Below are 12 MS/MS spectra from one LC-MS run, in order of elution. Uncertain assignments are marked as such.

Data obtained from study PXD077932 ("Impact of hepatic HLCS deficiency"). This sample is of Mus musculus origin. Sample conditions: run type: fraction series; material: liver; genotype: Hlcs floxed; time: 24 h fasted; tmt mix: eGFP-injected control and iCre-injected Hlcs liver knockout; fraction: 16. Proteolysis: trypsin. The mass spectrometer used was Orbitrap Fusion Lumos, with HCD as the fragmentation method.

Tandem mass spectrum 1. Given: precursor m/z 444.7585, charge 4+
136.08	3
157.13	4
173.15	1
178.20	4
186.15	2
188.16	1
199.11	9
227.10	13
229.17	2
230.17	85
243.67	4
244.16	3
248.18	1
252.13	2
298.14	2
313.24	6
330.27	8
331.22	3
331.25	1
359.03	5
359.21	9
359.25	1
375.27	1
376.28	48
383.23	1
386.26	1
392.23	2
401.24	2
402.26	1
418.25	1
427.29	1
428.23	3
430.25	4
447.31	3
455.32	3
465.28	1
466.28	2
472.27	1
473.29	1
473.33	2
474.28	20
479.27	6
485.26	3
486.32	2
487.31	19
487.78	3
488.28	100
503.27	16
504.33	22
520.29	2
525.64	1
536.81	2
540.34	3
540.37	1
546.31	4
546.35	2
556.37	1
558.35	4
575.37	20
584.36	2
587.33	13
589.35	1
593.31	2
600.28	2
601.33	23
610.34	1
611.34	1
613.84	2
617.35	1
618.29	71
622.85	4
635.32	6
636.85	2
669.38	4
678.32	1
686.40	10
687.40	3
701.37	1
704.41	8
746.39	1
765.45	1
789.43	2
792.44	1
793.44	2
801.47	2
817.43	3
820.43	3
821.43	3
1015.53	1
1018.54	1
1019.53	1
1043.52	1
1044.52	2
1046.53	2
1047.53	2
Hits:
1. [TMT6plex]-ESGDK[TMT6plex]PEAQK[TMT6plex] (0.99)
Share of listed intensity explained: 75%
Interpreted peaks: 199.11 int(PE-CO), 227.10 int(PE), 230.17 tag ion, 244.16 y2-NH3++, 298.14 int(PEA), 331.22 a1+, 359.21 b1+, 359.25 y1-NH3+, 376.28 y1+, 392.23 y5-H2O++, 401.24 y5++, 418.25 a2+, 428.23 b2-H2O+, 455.32 int(K[TMT6plex]P), 473.29 int(DK[TMT6plex]), 479.27 b5-H2O++, 485.26 b3-H2O+, 486.32 y2-H2O+, 487.31 y2-NH3+, 488.28 b5++, 503.27 b3+, 504.33 y2+, 536.81 b6++, 558.35 y3-NH3+, 575.37 y3+, 584.36 int(K[TMT6plex]PE), 600.28 b4-H2O+, 601.33 b7++, 617.35 int(SGDK[TMT6plex]), 618.29 b4+, 636.85 b8++, 686.40 y4-H2O+, 704.41 y4+, 801.47 y5+

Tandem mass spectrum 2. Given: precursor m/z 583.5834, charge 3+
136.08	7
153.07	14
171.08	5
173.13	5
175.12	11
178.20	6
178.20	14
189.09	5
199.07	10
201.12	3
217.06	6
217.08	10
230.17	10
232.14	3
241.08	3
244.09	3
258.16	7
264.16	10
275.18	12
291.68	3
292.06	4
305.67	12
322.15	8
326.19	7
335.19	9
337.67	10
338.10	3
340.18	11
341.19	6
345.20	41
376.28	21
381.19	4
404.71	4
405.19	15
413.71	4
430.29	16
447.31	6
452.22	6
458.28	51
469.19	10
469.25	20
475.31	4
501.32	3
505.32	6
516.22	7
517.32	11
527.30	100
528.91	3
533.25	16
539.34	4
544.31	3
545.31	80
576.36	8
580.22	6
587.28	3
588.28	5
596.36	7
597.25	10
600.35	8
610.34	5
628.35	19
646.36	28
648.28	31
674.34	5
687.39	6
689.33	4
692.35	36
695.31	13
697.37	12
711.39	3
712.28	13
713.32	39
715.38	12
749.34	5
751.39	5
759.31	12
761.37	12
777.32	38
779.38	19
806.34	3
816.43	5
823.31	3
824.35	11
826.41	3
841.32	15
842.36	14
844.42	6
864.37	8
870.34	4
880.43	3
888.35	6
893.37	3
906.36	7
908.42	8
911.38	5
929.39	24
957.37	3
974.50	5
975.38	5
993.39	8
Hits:
1. [TMT6plex]-DLSM[Oxidation]SEEDQMM[Dioxidation]R (0.45)
2. [TMT6plex]-DLSM[Oxidation]SEEDQM[Dioxidation]MR (0.40)
Positional isomers that this scan does not fully resolve.
Interpreted peaks (best match): 175.12 y1+, 230.17 tag ion, 345.20 b1+, 430.29 a2+, 458.28 b2+, 469.19 y3+, 517.32 a3+, 527.30 b3-H2O+, 545.31 b3+, 580.22 y4-NH3+, 597.25 y4+, 628.35 b4-CH4SO+, 674.34 b4-H2O+, 692.35 b4+, 712.28 y5+, 715.38 b5-CH4SO+, 751.39 a5+, 761.37 b5-H2O+, 779.38 b5+, 823.31 y6-H2O+, 841.32 y6+, 844.42 b6-CH4SO+, 880.43 a6+, 908.42 b6+

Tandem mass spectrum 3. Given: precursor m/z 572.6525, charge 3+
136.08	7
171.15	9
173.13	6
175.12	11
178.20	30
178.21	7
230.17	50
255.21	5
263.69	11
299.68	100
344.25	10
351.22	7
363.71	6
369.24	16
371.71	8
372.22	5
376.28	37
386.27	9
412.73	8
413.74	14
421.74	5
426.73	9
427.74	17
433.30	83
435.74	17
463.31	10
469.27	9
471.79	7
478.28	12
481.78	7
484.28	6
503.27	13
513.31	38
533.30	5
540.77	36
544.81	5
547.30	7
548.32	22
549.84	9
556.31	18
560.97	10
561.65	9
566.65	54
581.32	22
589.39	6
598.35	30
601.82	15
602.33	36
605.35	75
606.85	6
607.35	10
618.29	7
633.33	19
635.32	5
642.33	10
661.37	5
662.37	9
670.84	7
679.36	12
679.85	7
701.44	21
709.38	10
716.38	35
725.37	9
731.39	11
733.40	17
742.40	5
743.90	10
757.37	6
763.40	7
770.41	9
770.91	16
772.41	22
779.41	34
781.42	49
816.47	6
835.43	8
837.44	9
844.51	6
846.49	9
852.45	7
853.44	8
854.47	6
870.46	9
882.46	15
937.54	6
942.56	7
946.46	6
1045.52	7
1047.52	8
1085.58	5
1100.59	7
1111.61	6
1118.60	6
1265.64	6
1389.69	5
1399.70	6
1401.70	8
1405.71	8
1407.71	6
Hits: no reliable match

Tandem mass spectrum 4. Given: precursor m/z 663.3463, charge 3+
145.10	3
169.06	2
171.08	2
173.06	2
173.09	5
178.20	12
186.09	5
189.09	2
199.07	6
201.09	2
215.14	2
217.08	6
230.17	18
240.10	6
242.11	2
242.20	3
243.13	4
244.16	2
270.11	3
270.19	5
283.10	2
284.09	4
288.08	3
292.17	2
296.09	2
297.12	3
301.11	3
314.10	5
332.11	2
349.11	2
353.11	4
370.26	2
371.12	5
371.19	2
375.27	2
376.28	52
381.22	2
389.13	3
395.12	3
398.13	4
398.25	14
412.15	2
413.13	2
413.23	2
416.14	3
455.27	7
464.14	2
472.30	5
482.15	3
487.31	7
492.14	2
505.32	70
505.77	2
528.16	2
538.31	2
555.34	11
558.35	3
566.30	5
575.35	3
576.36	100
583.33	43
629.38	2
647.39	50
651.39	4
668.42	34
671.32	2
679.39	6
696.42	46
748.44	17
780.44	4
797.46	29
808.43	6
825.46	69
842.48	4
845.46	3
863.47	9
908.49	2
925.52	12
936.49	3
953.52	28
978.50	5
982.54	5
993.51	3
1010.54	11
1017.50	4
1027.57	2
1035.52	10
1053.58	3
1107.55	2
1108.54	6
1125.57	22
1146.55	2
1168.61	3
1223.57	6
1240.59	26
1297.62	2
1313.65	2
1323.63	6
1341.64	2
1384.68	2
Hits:
1. RLQGQLEQGDDTAAEK[TMT6plex] (0.99)
Share of listed intensity explained: 89%
Interpreted peaks: 145.10 int(TA-CO), 173.06 int(GD), 173.09 int(TA), 186.09 int(QG), 189.09 int(DT-CO), 199.07 int(DT-H2O), 201.09 int(AE), 215.14 int(LE-CO), 217.08 int(DT), 230.17 tag ion, 242.20 a2+, 243.13 int(LE), 244.16 y2-H2O++, 270.19 b2+, 288.08 int(GDD), 292.17 b5++, 301.11 int(QGD), 314.10 int(DDT-H2O), 332.11 int(DDT), 370.26 a3+, 371.19 int(QLE), 376.28 y1+, 381.22 b3-NH3+, 389.13 int(GDDT), 398.25 b3+, 413.23 b7++, 416.14 int(QGDD), 455.27 b4+, 487.31 y2-H2O+, 505.32 y2+, 505.77 b9++, 555.34 a5+, 558.35 y3-H2O+, 566.30 b5-NH3+, 576.36 y3+, 583.33 b5+, 629.38 y4-H2O+, 647.39 y4+, 668.42 a6+, 671.32 b12++, 679.39 b6-NH3+, 696.42 b6+, 748.44 y5+, 797.46 a7+, 808.43 b7-NH3+, 825.46 b7+, 845.46 y6-H2O+, 863.47 y6+, 925.52 a8+, 936.49 b8-NH3+, 953.52 b8+, 978.50 y7+, 982.54 a9+, 993.51 b9-NH3+, 1010.54 b9+, 1017.50 y8-H2O+, 1035.52 y8+, 1107.55 b10-H2O+, 1108.54 b10-NH3+, 1125.57 b10+, 1146.55 y9-NH3+, 1223.57 b11-NH3+, 1240.59 b11+, 1313.65 a12+, 1323.63 b12-H2O+, 1341.64 b12+

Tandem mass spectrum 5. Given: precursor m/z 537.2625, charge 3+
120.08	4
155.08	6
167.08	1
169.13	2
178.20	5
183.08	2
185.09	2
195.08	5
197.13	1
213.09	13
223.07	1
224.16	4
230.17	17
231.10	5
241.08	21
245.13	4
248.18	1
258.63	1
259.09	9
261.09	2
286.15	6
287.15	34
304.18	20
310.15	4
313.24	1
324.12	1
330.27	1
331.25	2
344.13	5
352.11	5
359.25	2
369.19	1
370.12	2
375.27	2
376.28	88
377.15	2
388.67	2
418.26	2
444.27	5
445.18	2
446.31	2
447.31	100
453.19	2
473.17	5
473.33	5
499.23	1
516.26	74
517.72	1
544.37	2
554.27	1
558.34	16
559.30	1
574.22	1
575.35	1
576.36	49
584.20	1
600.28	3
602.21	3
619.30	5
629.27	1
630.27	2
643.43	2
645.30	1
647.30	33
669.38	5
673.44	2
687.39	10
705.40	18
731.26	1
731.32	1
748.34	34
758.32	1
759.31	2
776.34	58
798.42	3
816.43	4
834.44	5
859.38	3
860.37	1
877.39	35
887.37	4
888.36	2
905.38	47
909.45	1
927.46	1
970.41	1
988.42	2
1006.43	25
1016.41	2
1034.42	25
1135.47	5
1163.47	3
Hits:
1. FRPDMEEEEAK[TMT6plex] (0.99)
Share of listed intensity explained: 88%
Interpreted peaks: 120.08 F immonium, 185.09 int(PD-CO), 213.09 int(PD), 224.16 y2++, 230.17 tag ion, 231.10 int(EE-CO), 241.08 int(EE-H2O), 258.63 b4++, 259.09 int(EE), 261.09 int(ME), 287.15 b2-NH3+, 304.18 b2+, 344.13 int(PDM), 359.25 y1-NH3+, 369.19 int(RPD), 376.28 y1+, 388.67 b6++, 447.31 y2+, 453.19 b7++, 473.17 int(PDME), 499.23 b4-NH3+, 516.26 b4+, 517.72 b8++, 558.34 y3-H2O+, 576.36 y3+, 602.21 int(PDMEE), 619.30 a5+, 630.27 b5-NH3+, 645.30 y9-NH3++, 647.30 b5+, 687.39 y4-H2O+, 705.40 y4+, 731.26 int(PDMEEE), 748.34 a6+, 759.31 b6-NH3+, 776.34 b6+, 816.43 y5-H2O+, 834.44 y5+, 877.39 a7+, 887.37 b7-H2O+, 888.36 b7-NH3+, 905.38 b7+, 1006.43 a8+, 1016.41 b8-H2O+, 1034.42 b8+, 1135.47 a9+, 1163.47 b9+

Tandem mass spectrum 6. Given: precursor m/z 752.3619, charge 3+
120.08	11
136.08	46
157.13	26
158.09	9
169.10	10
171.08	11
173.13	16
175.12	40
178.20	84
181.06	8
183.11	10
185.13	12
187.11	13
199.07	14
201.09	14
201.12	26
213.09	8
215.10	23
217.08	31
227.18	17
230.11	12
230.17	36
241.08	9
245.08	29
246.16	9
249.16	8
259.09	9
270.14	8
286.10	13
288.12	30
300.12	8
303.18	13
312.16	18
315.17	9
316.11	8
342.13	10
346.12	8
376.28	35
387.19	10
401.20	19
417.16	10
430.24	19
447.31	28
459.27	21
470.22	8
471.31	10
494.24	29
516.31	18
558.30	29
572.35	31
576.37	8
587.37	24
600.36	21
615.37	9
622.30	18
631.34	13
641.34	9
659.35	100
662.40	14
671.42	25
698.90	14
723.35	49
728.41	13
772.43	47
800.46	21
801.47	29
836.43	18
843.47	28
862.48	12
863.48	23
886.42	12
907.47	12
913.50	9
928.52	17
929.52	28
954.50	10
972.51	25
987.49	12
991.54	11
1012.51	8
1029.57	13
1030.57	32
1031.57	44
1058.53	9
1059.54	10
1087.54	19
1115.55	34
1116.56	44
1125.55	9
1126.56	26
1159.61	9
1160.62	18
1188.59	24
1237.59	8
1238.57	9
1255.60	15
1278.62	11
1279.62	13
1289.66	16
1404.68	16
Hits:
1. LSEAVTSESVTDEAITQTM[Oxidation]AR (0.90)
Share of listed intensity explained: 30%
Interpreted peaks: 158.09 y1-NH3+, 173.13 a2+, 175.12 y1+, 183.11 b2-H2O+, 201.12 b2+, 246.16 y2+, 312.16 b3-H2O+, 401.20 b4+, 430.24 y4-CH4SO+, 494.24 y4+, 558.30 y5-CH4SO+, 622.30 y5+, 659.35 y6-CH4SO+, 723.35 y6+, 772.43 y7-CH4SO+, 836.43 y7+, 843.47 y8-CH4SO+, 886.42 b9-H2O+, 907.47 y8+, 972.51 y9-CH4SO+, 1087.54 y10-CH4SO+, 1188.59 y11-CH4SO+

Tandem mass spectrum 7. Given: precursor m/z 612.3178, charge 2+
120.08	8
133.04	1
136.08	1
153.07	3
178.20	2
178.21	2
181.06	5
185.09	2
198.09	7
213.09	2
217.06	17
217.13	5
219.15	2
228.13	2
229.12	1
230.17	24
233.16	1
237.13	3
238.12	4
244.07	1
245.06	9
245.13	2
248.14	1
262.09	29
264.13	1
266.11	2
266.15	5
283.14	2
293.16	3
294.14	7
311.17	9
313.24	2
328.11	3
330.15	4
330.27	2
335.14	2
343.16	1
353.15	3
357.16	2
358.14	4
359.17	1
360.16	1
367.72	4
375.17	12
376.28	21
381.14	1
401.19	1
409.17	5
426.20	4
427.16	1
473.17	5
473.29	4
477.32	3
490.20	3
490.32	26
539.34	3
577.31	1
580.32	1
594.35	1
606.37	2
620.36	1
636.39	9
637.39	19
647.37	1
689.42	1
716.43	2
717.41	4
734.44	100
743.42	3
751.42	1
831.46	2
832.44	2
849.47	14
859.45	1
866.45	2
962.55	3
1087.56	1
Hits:
1. M[Oxidation]NLDPFNK[TMT6plex] (0.99)
Share of listed intensity explained: 74%
Interpreted peaks: 120.08 F immonium, 185.09 int(DP-CO), 198.09 b2-CH4SO+, 213.09 int(DP), 217.13 int(PF-CO), 228.13 int(NL), 229.12 int(LD), 230.17 tag ion, 244.07 b2-H2O+, 245.06 b2-NH3+, 245.13 int(PF), 262.09 b2+, 311.17 b3-CH4SO+, 343.16 int(NLD), 357.16 b3-H2O+, 358.14 b3-NH3+, 359.17 int(PFN), 360.16 int(DPF), 367.72 y4++, 375.17 b3+, 376.28 y1+, 426.20 b4-CH4SO+, 473.17 b4-NH3+, 473.29 y2-NH3+, 490.20 b4+, 490.32 y2+, 580.32 precursor-CH4SO++, 620.36 y3-NH3+, 637.39 y3+, 716.43 y4-H2O+, 717.41 y4-NH3+, 734.44 y4+, 831.46 y5-H2O+, 832.44 y5-NH3+, 849.47 y5+, 962.55 y6+

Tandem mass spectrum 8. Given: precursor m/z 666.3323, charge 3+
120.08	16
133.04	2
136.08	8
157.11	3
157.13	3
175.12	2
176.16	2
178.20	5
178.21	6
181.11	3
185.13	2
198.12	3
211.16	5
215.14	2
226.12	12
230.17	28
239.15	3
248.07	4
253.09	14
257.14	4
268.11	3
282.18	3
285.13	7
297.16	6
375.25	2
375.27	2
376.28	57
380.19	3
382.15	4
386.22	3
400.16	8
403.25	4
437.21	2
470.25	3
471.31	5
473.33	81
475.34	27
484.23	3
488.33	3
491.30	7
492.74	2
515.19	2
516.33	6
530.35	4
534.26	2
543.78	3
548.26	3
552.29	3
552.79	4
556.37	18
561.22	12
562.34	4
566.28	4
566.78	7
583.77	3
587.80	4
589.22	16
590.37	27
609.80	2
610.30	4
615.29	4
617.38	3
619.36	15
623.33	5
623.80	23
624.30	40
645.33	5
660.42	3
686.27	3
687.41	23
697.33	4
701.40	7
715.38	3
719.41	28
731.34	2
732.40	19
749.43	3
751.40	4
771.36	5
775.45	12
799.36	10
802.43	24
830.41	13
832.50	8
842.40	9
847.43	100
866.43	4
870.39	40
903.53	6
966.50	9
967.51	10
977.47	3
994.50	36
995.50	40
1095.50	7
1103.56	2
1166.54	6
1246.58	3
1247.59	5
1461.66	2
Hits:
1. RVFITDDFHDM[Oxidation]MPK[TMT6plex] (0.65)
2. RVFITDDFHDMM[Oxidation]PK[TMT6plex] (0.30)
Positional isomers that this scan does not fully resolve.
Interpreted peaks (best match): 120.08 b2-NH3++, 215.14 int(IT), 230.17 tag ion, 239.15 b2-NH3+, 253.09 int(HD), 257.14 int(FH-CO), 285.13 int(FH), 375.25 a3+, 376.28 y1+, 386.22 b3-NH3+, 400.16 int(DFH), 403.25 b3+, 473.33 y2+, 488.33 a4+, 515.19 int(DDFH), 516.33 b4+, 566.28 b9++, 617.38 b5+, 623.80 b10++, 624.30 y8-H2O++, 687.41 y4-CH4SO+, 715.38 b6-NH3+, 732.40 b6+, 751.40 y4+, 802.43 y5-CH4SO+, 830.41 b7-NH3+, 847.43 b7+, 866.43 y5+, 966.50 a8+, 967.51 a8+ 13C, 977.47 b8-NH3+, 994.50 b8+, 995.50 b8+ 13C, 1246.58 b10+, 1247.59 b10+ 13C

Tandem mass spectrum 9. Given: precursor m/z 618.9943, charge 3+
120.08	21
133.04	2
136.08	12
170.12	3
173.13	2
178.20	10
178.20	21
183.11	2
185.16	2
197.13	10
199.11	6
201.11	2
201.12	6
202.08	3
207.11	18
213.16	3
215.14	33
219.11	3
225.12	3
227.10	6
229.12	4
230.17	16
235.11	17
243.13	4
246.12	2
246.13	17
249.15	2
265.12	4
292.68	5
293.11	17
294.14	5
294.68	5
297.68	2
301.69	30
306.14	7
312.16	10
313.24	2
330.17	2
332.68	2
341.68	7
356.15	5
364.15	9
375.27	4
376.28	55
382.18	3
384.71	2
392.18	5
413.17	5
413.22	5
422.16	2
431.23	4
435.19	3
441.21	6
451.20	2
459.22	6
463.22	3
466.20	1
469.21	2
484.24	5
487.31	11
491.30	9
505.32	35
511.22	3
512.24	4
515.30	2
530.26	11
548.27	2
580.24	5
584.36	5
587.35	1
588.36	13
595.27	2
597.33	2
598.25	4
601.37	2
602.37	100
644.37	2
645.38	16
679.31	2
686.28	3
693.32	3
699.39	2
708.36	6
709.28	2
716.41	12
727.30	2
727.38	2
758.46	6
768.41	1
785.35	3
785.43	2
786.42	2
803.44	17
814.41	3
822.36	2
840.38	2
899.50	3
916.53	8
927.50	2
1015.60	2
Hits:
1. EISFAYEVLSNPEK[TMT6plex] (0.99)
Share of listed intensity explained: 71%
Interpreted peaks: 120.08 F immonium, 136.08 Y immonium, 173.13 int(IS-CO), 183.11 int(IS-H2O), 185.16 int(VL-CO), 199.11 int(PE-CO), 201.12 int(IS), 202.08 int(SN), 207.11 int(SF-CO), 213.16 int(VL), 215.14 a2+, 219.11 int(FA), 225.12 b2-H2O+, 227.10 int(PE), 229.12 int(EV), 230.17 tag ion, 235.11 int(SF), 243.13 b2+, 265.12 int(YE-CO), 292.68 y3-H2O++, 293.11 int(YE), 301.69 y3++, 306.14 int(SFA), 312.16 b3-H2O+, 330.17 b3+, 364.15 int(AYE), 376.28 y1+, 382.18 int(FAY), 392.18 int(YEV), 459.22 b4-H2O+, 463.22 int(AYEV), 469.21 int(SFAY), 487.31 y2-H2O+, 505.32 y2+, 511.22 int(FAYE), 530.26 b5-H2O+, 548.27 b5+, 584.36 y3-H2O+, 602.37 y3+, 693.32 b6-H2O+, 699.39 y4-NH3+, 716.41 y4+, 785.43 y5-H2O+, 786.42 y5-NH3+, 803.44 y5+, 822.36 b7-H2O+, 840.38 b7+, 899.50 y6-NH3+, 916.53 y6+, 1015.60 y7+

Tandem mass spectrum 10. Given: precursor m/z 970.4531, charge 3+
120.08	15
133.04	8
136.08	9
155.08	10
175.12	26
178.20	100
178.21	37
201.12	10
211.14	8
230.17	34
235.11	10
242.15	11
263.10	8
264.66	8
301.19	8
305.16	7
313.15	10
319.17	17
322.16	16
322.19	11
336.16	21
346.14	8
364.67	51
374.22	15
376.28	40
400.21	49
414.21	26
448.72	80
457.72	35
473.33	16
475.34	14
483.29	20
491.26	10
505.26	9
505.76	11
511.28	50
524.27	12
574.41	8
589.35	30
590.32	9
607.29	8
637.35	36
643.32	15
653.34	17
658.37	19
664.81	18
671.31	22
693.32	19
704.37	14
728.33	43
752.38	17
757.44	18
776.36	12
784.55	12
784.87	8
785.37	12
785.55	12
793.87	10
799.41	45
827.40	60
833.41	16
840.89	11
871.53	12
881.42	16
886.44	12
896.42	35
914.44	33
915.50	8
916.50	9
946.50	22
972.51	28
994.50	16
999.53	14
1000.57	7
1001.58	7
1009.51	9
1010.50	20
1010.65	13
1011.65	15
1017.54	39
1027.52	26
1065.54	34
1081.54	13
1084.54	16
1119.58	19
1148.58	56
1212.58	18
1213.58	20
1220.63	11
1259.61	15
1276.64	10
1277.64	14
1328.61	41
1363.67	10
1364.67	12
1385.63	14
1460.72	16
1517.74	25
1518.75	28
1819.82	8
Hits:
1. [TMT6plex]-GSHC[Carbamidomethyl]GVSIGEDGPSQM[Oxidation]ALEDLAMFR (0.99)
Share of listed intensity explained: 61%; Specificity: one end was not made by the enzyme
Interpreted peaks: 120.08 F immonium, 133.04 C(cam) immonium, 155.08 int(GP), 175.12 y1+, 201.12 int(SI), 230.17 tag ion, 305.16 y2-NH3+, 313.15 int(PSQ), 322.19 y2+, 336.16 b4++, 364.67 b5++, 374.22 b2+, 414.21 b6++, 448.72 b7-H2O++, 457.72 b7++, 483.29 a3+, 505.26 b8-H2O++, 505.76 b8-H2O++ 13C, 511.28 b3+, 524.27 y4+, 607.29 b10++, 637.35 y5+, 643.32 a4+, 664.81 b11++, 671.31 b4+, 693.32 b12++, 728.33 b5+, 752.38 y6+, 776.36 b14-H2O++, 785.37 b14++, 799.41 a6+, 827.40 b6+, 881.42 y7+, 886.44 a7+, 896.42 b7-H2O+, 914.44 b7+, 994.50 y8+, 999.53 a8+, 1009.51 b8-H2O+, 1027.52 b8+, 1065.54 y9+, 1084.54 b9+, 1148.58 y10-CH4SO+, 1212.58 y10+, 1213.58 b10+, 1276.64 y11-CH4SO+, 1277.64 y11-CH4SO+ 13C, 1328.61 b11+, 1363.67 y12-CH4SO+, 1364.67 y12-CH4SO+ 13C, 1385.63 b12+, 1460.72 y13-CH4SO+, 1517.74 y14-CH4SO+, 1518.75 y14-CH4SO+ 13C

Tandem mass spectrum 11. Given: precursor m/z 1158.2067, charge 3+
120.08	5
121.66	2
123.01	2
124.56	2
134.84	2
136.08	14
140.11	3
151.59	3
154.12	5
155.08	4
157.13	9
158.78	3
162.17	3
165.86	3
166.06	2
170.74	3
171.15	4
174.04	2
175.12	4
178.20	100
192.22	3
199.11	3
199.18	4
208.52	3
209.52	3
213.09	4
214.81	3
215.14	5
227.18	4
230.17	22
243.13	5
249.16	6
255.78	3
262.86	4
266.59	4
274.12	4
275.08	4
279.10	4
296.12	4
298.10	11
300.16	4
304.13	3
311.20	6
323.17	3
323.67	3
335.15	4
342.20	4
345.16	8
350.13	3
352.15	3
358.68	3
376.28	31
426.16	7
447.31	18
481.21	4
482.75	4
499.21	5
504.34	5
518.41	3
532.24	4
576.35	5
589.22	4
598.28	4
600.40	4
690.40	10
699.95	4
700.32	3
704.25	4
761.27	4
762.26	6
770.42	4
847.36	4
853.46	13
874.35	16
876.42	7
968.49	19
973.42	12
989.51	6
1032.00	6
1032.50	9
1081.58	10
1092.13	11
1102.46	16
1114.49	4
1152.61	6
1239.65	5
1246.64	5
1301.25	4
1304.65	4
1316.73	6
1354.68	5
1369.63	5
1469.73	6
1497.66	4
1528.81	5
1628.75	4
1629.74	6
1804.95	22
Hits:
1. C[Carbamidomethyl]HQYDGLVELATIC[Carbamidomethyl]ALC[Carbamidomethyl]NDSALDYNEAK[TMT6plex] (0.99)
Share of listed intensity explained: 39%
Interpreted peaks: 136.08 Y immonium, 230.17 tag ion, 298.10 b2+, 300.16 int(ALD), 342.20 int(LVE), 345.16 int(IC[Carbamidomethyl]A), 376.28 y1+, 426.16 b3+, 447.31 y2+, 576.35 y3+, 589.22 b4+, 690.40 y4+, 704.25 b5+, 761.27 b6+, 853.46 y5+, 874.35 b7+, 968.49 y6+, 973.42 b8+, 1081.58 y7+, 1102.46 b9+, 1152.61 y8+, 1239.65 y9+, 1354.68 y10+, 1369.63 b12-H2O+, 1628.75 y12+, 1629.74 y12+ 13C

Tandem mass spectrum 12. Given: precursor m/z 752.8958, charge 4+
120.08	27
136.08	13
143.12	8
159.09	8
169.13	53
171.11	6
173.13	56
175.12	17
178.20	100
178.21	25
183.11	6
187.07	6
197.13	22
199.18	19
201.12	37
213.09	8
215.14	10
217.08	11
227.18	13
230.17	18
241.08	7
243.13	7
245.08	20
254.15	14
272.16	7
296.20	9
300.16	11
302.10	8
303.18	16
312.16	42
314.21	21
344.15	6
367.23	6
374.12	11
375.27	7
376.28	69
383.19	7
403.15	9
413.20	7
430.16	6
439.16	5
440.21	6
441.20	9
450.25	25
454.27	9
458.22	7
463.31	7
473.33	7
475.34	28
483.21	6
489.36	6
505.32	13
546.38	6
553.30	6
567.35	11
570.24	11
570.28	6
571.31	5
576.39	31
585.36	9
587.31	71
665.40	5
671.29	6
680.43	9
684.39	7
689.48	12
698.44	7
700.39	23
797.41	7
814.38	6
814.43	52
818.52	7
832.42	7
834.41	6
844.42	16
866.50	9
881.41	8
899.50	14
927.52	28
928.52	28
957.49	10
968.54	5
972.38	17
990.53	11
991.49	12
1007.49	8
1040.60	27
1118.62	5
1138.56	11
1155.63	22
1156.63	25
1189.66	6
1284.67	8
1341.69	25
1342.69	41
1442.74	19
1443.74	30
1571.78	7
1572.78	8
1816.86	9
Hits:
1. TVLLTGLEGIPVDEETGEDLLNIHFQR (0.99)
Share of listed intensity explained: 52%
Interpreted peaks: 120.08 F immonium, 173.13 a2+, 175.12 y1+, 183.11 b2-H2O+, 201.12 b2+, 254.15 int(LTG-H2O), 272.16 int(LTG), 296.20 b3-H2O+, 300.16 int(GLE), 302.10 int(GED), 303.18 y2+, 312.16 int(PVD), 314.21 b3+, 344.15 int(VDE), 367.23 int(GIPV), 374.12 int(DEE), 403.15 int(TGED), 441.20 int(PVDE), 450.25 y3+, 567.35 b6-H2O+, 570.24 int(PVDEE), 570.28 y4-NH3+, 585.36 b6+, 587.31 y4+, 671.29 int(PVDEET), 680.43 b7-H2O+, 698.44 b7+, 700.39 y5+, 797.41 y6-NH3+, 814.43 y6+, 866.50 b9-H2O+, 927.52 y7+, 928.52 y7+ 13C, 1040.60 y8+, 1155.63 y9+, 1156.63 y9+ 13C, 1284.67 y10+, 1341.69 y11+, 1342.69 y11+ 13C, 1442.74 y12+, 1443.74 y12+ 13C, 1571.78 y13+, 1572.78 y13+ 13C